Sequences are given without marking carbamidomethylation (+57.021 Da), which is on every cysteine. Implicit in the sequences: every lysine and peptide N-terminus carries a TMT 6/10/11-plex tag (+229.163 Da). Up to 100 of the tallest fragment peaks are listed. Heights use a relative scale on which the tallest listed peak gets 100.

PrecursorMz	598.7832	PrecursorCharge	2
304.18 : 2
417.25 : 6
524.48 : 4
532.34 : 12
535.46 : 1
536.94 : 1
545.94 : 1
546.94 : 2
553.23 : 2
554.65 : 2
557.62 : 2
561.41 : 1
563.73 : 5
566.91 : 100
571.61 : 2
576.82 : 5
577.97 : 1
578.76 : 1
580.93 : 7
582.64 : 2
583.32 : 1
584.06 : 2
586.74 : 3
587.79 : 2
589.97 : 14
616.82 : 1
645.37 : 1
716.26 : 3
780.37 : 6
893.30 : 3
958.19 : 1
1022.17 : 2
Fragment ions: 304.18 [y2 +ER], 417.25 [y3 +L], 532.34 [y4 +D], 780.37 [b4], 893.30 [b5 +L], 589.97 [prec-H2O^2]
Putative peptide: CM[+15.9949]QDLER (99%)
PTMs: oxidation on M2; Monoisotopic mass: 1195.5528 Da; Mass error: -0.8 ppm; Bonds covered: 3 of 6; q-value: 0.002; Taxon: Homo sapiens; Precursor neutral mass: 1195.552 Da

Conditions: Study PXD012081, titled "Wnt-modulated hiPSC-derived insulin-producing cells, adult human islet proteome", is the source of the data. The sample under study is from Homo sapiens. Recorded for this sample: run type: fraction series; material: hiPSC-derived pancreatic endocrine cells and adult pancreatic islets (mixed in TMT pool); extract: basic pH reversed-phase peptide fraction. Digest: trypsin. Instrument: Orbitrap Fusion; fragmentation: CID. The fragment scans are low resolution (about ±0.5 m/z).